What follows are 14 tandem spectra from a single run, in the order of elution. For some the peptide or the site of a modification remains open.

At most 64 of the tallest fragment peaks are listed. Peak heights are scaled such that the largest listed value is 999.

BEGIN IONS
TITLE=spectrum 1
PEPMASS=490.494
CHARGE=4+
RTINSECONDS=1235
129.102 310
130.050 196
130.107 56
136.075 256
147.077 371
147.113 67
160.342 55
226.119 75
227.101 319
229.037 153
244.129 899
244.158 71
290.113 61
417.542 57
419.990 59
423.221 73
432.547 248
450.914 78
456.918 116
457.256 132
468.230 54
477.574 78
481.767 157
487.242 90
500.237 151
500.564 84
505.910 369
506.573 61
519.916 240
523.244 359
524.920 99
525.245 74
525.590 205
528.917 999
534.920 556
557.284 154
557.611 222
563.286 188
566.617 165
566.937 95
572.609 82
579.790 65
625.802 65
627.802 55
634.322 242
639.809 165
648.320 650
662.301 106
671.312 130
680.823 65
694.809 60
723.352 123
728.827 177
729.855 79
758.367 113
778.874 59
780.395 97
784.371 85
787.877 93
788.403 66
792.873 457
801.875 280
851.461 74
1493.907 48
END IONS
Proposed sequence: KDSH(cam)HPARTAHYGSLPQ
Confidence in the match: very low
Also possible: GKDSHHPARTAHYGSLPQ (very low); KD(cam)SHHPARTAHYGSLPQ (very low)
Fragment assignments for the first candidate: 130.050 y1-17 | 136.075 imm Y | 147.077 y1 | 226.119 b2-18 | 227.101 b2-17 | 244.129 b2 | 432.547 b11^3+ | 487.242 y9^2+ | 500.237 H(cam)HPA internal | 505.910 b13^3+ | 525.245 b4 | 534.920 b14^3+ | 572.609 b15^3+ | 579.790 b10^2+ | 639.809 b11-17^2+ | 648.320 b11^2+ | 662.301 b5 | 729.855 b12^2+ | 758.367 b13^2+ | 784.371 y7-17 | 792.873 b14-18^2+ | 801.875 b14^2+

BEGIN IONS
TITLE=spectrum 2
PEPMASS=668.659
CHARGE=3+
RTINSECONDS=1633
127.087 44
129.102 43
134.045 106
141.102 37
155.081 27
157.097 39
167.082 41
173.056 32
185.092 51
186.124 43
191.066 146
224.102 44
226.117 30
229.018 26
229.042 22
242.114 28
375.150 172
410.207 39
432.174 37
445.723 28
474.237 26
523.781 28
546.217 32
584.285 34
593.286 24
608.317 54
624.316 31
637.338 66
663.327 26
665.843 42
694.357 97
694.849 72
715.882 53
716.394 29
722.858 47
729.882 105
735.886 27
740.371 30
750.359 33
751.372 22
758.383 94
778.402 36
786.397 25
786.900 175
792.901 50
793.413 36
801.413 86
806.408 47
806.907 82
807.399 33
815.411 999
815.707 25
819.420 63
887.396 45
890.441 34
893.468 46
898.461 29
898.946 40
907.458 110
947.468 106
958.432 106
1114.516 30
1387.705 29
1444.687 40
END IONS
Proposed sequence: K(cam)GPGPGGPGGAGVARGGAGGGPSGD
Confidence in the match: low
Also possible: (cam)-KGPGPGGPGGAGVARGGAGGGPSGD (very low)
Localization is not certain.
Fragment assignments for the first candidate: 127.087 GP-28 internal | 129.102 GV-28 internal | 134.045 y1 | 155.081 GP internal | 157.097 GV internal | 167.082 PS-18 internal | 173.056 y2-18 | 185.092 PS internal | 191.066 y2 | 224.102 GPS-18 internal | 226.117 b2-17 | 242.114 GPS internal | 375.150 y4 | 410.207 b10^2+ | 432.174 y5 | 445.723 b11^2+ | 474.237 b12^2+ | 523.781 b13^2+ | 546.217 y7 | 584.285 y15-18^2+ | 593.286 y15^2+ | 608.317 b7 | 637.338 b15^2+ | 665.843 b16^2+ | 694.357 b17^2+ | 729.882 b18^2+ | 758.383 b19^2+ | 778.402 b20-17^2+ | 786.900 b20^2+ | 801.413 b10-18 | 806.408 b21-18^2+ | 806.907 b21-17^2+ | 815.411 b21^2+ | 819.420 b10 | 887.396 y11 | 890.441 b11 | 898.461 b23-18^2+ | 898.946 b23-17^2+ | 907.458 b23^2+ | 947.468 b12 | 958.432 y12 | 1114.516 y14 | 1387.705 b17

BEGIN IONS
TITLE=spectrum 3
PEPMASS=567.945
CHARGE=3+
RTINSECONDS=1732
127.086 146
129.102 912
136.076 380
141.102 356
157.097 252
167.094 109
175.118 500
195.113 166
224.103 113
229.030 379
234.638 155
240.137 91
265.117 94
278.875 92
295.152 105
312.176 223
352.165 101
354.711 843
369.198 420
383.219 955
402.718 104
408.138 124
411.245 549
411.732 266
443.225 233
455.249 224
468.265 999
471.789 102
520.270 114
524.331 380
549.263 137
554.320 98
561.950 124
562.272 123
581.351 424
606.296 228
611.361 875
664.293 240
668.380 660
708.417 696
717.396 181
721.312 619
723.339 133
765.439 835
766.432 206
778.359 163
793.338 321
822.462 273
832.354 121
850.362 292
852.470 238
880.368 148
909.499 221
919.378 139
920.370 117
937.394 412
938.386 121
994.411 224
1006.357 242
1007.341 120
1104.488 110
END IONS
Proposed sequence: KQEYDESGPSIVH(cam)R
Confidence in the match: very low
Also possible: KQE(cam)YDESGPSIVHR (very low); KQEYDE(cam)SGPSIVHR (very low); KQEYD(cam)ESGPSIVHR (very low)
Localization is not certain.
Fragment assignments for the first candidate: 136.076 imm Y | 175.118 y1 | 234.638 y3^2+ | 240.137 b2-17 | 369.198 y2 | 383.219 y6^2+ | 408.138 EYD internal | 411.732 y7^2+ | 455.249 y8^2+ | 468.265 y3 | 549.263 b4 | 561.950 p-18^3+ | 562.272 p-17^3+ | 581.351 y4 | 664.293 b5 | 668.380 y5 | 723.339 y12^2+ | 765.439 y6 | 778.359 y13-18^2+ | 793.338 b6 | 822.462 y7 | 880.368 b7 | 909.499 y8 | 919.378 b8-18 | 920.370 b8-17 | 937.394 b8

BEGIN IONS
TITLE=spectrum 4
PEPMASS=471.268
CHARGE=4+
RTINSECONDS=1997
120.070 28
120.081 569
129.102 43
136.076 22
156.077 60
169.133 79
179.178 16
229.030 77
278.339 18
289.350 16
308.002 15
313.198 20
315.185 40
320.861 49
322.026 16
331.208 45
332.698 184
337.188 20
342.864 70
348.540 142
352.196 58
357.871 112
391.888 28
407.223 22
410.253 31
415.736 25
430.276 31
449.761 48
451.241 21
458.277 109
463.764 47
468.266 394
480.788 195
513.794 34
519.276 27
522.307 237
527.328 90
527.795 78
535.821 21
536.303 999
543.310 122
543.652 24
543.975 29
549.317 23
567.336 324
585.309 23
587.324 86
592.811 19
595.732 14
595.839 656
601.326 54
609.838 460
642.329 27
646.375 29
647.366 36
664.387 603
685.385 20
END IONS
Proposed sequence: KSRSSRAGLQFPVGRVH
Confidence in the match: high
Chemical formula: C81H136N30O22 | Theoretical neutral mass: 1881.0445 Da | Residues whose order the peaks leave open: K1-G8, G14-R15
Fragment assignments: 120.081 imm F | 156.077 y1 | 313.198 VGR internal | 315.185 b9^3+ | 332.698 y6^2+ | 357.871 b10^3+ | 407.223 b8-17^2+ | 410.253 PVGR internal | 415.736 b8^2+ | 451.241 y4-17 | 463.764 b9-17^2+ | 468.266 y4 | 527.795 b10-17^2+ | 536.303 b10^2+ | 543.310 b15^3+ | 567.336 y5 | 601.326 b11-17^2+ | 609.838 b11^2+ | 647.366 y6-17 | 664.387 y6

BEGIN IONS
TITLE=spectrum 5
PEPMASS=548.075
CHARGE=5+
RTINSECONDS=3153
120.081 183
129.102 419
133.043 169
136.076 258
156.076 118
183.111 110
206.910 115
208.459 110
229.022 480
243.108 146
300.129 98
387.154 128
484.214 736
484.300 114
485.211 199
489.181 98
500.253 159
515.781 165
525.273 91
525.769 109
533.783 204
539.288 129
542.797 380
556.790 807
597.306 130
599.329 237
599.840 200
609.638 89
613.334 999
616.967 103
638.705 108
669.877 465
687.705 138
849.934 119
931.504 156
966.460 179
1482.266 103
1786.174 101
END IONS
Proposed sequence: RVDRKDDGGIIIC(cam)EAQNQALPSGHS
Confidence in the match: fairly high
Chemical formula: C112H186N38O40S | Theoretical neutral mass: 2735.3409 Da | Residues whose order the peaks leave open: R1-G9, C13-A15, N17-A19, P21-S22, H24-S25
Fragment assignments: 120.081 b2-17^2+ | 133.043 imm C(cam) | 243.108 y2 | 300.129 y3 | 484.214 y5 | 500.253 b9^2+ | 556.790 b10^2+ | 597.306 y6 | 609.638 b16^3+ | 613.334 b11^2+ | 669.877 b12^2+ | 849.934 b15^2+

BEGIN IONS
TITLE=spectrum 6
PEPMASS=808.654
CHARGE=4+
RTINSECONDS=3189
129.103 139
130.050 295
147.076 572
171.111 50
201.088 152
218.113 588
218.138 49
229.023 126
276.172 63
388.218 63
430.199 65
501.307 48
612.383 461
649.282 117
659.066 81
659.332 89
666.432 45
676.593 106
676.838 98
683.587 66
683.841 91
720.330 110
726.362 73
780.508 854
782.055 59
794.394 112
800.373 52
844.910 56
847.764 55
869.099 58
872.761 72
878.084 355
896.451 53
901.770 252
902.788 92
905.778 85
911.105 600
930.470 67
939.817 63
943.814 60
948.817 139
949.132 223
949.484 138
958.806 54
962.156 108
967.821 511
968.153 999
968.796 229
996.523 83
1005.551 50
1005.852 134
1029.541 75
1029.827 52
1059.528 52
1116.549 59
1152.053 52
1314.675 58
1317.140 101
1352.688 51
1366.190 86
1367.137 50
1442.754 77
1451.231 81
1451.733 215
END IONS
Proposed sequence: KADDLGKGGNEESTK(cam)TGNAGSRLAC(cam)GVIGIAQ
Confidence in the match: very low
Also possible: KADDLGK(cam)GGNEESTKTGNAGSRLAC(cam)GVIGIAQ (very low); KADDLGKGGNEE(cam)STKTGNAGSRLAC(cam)GVIGIAQ (very low); KADDLGKGGNE(cam)ESTKTGNAGSRLAC(cam)GVIGIAQ (very low)
Localization is not certain.
Fragment assignments for the first candidate: 130.050 y1-17 | 147.076 y1 | 201.088 y2-17 | 218.113 y2 | 388.218 y4 | 430.199 b4 | 501.307 y5 | 782.055 b23^3+ | 794.394 b15^2+ | 844.910 b16^2+ | 878.084 b26^3+ | 911.105 b27^3+ | 948.817 b28^3+ | 967.821 b29^3+ | 968.153 b29^3+ isotope | 1451.231 b29^2+ | 1451.733 b29^2+ isotope

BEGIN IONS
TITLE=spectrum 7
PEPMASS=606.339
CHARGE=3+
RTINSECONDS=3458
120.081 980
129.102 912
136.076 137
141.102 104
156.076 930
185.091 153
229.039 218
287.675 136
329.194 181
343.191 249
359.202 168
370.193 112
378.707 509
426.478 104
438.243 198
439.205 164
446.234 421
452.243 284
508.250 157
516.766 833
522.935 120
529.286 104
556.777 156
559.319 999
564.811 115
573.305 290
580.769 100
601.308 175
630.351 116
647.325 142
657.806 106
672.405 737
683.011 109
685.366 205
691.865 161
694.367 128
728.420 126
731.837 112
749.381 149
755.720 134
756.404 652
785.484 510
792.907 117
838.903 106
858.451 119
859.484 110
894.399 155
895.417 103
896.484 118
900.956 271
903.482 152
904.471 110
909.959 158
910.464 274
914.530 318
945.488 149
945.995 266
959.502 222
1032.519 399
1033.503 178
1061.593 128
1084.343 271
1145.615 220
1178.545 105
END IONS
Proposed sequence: none found

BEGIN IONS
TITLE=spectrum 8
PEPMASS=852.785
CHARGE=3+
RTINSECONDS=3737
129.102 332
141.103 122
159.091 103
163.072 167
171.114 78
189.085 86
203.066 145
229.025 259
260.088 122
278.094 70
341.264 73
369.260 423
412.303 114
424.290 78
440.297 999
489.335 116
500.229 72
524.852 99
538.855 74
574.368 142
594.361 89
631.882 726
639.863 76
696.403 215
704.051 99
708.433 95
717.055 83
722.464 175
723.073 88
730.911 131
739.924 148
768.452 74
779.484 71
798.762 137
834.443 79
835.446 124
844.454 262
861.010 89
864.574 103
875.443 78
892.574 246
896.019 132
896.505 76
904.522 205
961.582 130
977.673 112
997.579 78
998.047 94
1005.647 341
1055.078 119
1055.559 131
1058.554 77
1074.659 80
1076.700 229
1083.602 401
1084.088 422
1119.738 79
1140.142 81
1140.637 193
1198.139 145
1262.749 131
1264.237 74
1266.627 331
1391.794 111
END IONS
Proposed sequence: KVLTPTQVK(cam)NRPTSISWDGLDSG
Confidence in the match: very low
Fragment assignments: 159.091 imm W | 163.072 y2 | 260.088 y3-18 | 278.094 y3 | 424.290 b4-18 | 768.452 b7 | 861.010 b15^2+ | 896.019 b16-17^2+ | 904.522 b16^2+ | 997.579 b17^2+ | 1055.078 b18^2+ | 1083.602 b19^2+ | 1140.142 b20^2+ | 1140.637 b20^2+ isotope

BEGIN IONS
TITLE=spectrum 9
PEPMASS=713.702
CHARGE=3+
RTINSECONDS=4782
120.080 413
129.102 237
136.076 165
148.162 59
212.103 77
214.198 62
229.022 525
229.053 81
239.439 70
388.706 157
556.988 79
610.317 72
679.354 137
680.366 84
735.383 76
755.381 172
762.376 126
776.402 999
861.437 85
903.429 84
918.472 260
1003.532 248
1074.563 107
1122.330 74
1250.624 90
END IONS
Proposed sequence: KNLE(cam)GYVGFANLPNQVYR
Confidence in the match: very low
Fragment assignments: 120.080 imm F | 136.076 imm Y | 212.103 PN internal | 388.706 y6^2+ | 679.354 y5 | 762.376 b6 | 776.402 y6 | 861.437 b7 | 918.472 b8 | 1003.532 y8 | 1074.563 y9 | 1250.624 b11

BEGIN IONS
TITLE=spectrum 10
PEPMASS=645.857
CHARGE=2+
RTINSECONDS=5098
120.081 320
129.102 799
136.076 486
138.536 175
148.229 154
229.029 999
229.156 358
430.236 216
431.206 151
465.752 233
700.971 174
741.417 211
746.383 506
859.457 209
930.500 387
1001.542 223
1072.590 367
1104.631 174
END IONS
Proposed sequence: KD(cam)FLAGGIAAAIS
Confidence in the match: very low
Also possible: AKDFLAGGVAAAIS (very low)
Different peptides fit this precursor.
Fragment assignments for the first candidate: 120.081 imm F | 430.236 b8^2+ | 465.752 b9^2+ | 746.383 b7 | 859.457 b8 | 930.500 b9 | 1001.542 b10 | 1072.590 b11

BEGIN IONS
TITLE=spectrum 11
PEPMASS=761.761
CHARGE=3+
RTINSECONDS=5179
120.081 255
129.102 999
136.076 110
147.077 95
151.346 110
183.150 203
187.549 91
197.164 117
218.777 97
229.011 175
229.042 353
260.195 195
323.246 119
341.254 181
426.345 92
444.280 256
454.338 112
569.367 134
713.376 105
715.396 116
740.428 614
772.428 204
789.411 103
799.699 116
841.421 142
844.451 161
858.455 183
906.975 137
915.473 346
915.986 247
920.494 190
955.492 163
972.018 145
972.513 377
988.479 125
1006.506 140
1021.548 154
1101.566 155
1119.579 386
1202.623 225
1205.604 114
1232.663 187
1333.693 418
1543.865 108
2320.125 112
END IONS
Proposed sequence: KLVIN(deam)GNPITIFQERDPSKI
Confidence in the match: medium
Also possible: KLVINGN(deam)PITIFQERDPSKI (very low)
Localization is not certain.
Fragment assignments for the first candidate: 120.081 imm F | 260.195 y2 | 323.246 b3-18 | 341.254 b3 | 426.345 a4 | 444.280 y4 | 454.338 b4 | 569.367 b5 | 740.428 b7 | 772.428 y13^2+ | 844.451 y7 | 915.473 y16^2+ | 920.494 b16^2+ | 955.492 y8-17 | 972.018 y17^2+ | 972.513 y8 | 1021.548 y18^2+ | 1101.566 y9-18 | 1119.579 y9 | 1232.663 y10 | 1333.693 y11 | 1543.865 y13

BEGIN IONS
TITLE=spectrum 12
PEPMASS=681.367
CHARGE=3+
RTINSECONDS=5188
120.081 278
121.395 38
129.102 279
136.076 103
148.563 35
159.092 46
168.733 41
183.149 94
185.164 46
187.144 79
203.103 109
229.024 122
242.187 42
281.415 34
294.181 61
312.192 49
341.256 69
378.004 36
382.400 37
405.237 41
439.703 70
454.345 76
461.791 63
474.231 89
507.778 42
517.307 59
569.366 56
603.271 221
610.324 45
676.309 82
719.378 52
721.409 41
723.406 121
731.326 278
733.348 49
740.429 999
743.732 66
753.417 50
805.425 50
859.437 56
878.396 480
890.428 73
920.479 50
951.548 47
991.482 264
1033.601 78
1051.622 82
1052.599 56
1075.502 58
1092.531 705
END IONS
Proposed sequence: KLVIN(deam)GNPITIFQERDPS
Confidence in the match: fairly high
Chemical formula: C91H148N24O29 | Theoretical neutral mass: 2041.0844 Da | Residues whose order the peaks leave open: K1-L2, G6-N7, P8-I9, R15-D16, P17-S18
Fragment assignments: 120.081 imm F | 203.103 y2 | 242.187 b2 | 294.181 PIT-18 internal | 312.192 PIT internal | 341.256 b3 | 439.703 y7^2+ | 454.345 b4 | 474.231 y4 | 517.307 b10-18^2+ | 569.366 b5 | 603.271 y5 | 723.406 b7-17 | 731.326 y6 | 740.429 b7 | 878.396 y7 | 991.482 y8 | 1033.601 b10-18 | 1051.622 b10 | 1075.502 y9-17 | 1092.531 y9

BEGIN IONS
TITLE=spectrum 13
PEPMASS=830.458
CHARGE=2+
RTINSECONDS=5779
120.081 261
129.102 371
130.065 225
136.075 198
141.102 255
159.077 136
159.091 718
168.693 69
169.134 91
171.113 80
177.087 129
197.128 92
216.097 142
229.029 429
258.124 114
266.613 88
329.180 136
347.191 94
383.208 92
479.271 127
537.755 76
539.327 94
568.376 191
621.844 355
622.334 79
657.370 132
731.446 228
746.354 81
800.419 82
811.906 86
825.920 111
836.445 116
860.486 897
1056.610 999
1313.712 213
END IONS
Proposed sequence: unidentified

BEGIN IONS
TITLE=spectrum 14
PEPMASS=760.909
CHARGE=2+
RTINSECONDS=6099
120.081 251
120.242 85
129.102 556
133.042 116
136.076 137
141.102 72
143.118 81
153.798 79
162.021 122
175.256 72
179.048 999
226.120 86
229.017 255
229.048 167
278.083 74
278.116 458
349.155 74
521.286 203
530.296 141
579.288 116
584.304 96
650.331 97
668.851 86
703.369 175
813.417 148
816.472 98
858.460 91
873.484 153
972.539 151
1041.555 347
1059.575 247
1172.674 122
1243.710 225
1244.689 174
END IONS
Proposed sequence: KFGAN(deam)AILGVSLAVC(cam)
Confidence in the match: fairly high
Chemical formula: C68H113N17O20S | Theoretical neutral mass: 1519.8069 Da | Residues whose order the peaks leave open: K1-I7
Fragment assignments: 120.081 imm F | 133.042 imm C(cam) | 179.048 y1 | 278.116 y2 | 349.155 y3 | 521.286 b11-18^2+ | 530.296 b11^2+ | 703.369 b7 | 816.472 b8 | 873.484 b9 | 972.539 b10 | 1041.555 b11-18 | 1059.575 b11 | 1172.674 b12 | 1243.710 b13

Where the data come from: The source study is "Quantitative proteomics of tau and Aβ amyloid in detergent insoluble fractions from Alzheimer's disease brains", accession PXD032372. The sample comes from Homo sapiens. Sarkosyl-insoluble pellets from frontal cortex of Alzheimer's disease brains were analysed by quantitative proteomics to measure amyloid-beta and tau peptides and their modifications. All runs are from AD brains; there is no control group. The digest was prepared with Lys-N. Tandem mass spectra were obtained on Orbitrap Eclipse by means of HCD fragmentation.